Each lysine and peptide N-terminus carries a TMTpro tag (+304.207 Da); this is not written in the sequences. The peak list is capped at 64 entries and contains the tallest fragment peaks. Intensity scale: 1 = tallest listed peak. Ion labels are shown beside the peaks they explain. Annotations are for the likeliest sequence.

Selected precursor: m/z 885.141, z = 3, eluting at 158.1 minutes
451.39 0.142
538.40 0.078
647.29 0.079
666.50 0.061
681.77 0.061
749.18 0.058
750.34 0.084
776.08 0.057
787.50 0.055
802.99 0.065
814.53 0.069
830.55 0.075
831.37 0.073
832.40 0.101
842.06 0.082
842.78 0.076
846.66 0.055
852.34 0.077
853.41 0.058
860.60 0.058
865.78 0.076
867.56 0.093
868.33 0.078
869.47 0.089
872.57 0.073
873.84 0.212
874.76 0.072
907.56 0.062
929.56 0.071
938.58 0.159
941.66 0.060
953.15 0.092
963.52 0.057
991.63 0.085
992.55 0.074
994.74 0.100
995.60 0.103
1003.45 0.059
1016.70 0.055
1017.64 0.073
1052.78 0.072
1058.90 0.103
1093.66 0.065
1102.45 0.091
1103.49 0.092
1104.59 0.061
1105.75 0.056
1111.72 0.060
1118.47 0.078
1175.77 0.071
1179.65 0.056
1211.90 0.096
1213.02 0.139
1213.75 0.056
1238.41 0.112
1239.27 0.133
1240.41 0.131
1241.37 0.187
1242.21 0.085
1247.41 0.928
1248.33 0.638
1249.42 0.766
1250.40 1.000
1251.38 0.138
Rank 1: no reliable match
Precursor neutral mass: 2652.401 Da

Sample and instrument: The sample was sourced from Homo sapiens. Experimental condition: strain: HEK293T; material: cultured cells; extract: AHA-labelled newly synthesized proteins, streptavidin enrichment. Protein digestion was performed with trypsin. The instrument in this experiment was Orbitrap Fusion Lumos; ions were fragmented by CID. Low-resolution MS/MS; allow 0.5 m/z on fragment masses.